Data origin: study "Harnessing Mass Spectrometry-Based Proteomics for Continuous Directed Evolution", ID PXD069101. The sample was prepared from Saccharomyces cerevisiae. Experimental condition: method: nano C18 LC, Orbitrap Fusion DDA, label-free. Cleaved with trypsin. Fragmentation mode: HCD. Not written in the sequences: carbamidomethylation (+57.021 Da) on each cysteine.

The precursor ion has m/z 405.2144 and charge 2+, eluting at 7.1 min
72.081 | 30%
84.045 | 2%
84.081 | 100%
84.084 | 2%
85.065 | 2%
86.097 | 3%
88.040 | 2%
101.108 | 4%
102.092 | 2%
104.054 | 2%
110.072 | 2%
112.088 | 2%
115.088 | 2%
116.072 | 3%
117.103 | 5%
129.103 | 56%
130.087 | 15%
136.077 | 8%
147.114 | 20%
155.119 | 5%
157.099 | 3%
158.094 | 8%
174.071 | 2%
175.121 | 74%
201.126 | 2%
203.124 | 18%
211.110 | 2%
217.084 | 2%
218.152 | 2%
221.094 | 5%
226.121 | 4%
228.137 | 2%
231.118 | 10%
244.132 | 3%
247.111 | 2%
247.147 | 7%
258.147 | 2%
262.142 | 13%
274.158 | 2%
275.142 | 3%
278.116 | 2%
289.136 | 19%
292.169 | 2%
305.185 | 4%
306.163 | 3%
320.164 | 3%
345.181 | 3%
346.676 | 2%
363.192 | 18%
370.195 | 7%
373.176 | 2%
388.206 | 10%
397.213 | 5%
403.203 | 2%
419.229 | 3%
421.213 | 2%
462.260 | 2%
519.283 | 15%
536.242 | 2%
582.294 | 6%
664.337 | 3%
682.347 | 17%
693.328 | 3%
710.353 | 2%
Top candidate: VQYNSAK
How sure: 0.99
Mods: none
Theoretical neutral mass: 808.4079 Da
Precursor mass error: +7.8 ppm
Cleavages seen: 6 of 6
Measured neutral mass: 808.414 Da
Order not fixed by the main ion series: none
Peak identities:
immonium V 72.081
immonium Q-NH3 84.045
immonium K-NH3 84.081
immonium K 101.108
y1-H2O 129.103
y1-NH3 130.087
immonium Y 136.077
y1 147.114
y2-NH3 201.126
b2-NH3 211.110
y2 218.152
b2 228.137
y3 305.185
y6-H2O²⁺ 346.676
y4 419.229
y5 582.294
y6-NH3 693.328
y6 710.353